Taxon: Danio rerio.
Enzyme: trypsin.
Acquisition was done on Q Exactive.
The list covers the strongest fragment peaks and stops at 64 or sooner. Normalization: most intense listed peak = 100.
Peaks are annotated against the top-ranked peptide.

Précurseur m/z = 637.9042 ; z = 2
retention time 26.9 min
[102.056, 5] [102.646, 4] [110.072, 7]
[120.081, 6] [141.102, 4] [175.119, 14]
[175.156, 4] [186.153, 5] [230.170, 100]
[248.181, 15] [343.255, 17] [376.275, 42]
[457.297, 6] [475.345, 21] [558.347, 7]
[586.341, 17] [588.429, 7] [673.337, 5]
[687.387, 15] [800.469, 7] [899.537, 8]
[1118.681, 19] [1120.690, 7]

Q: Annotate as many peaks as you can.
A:
376.275,y1
475.345,y2
588.429,y3
343.255,b1
457.297,b2
586.341,b3
687.387,b4
800.469,b5
899.537,b6
558.347,a3
102.056,Imm-E
230.170,tag ion

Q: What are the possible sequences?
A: [TMT6plex]-LNETIVK[TMT6plex]
Probability: 0.99

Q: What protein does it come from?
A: 26S proteasome non-ATPase regulatory subunit 14 (psmd14, A3KNN5), residues 240 to 246.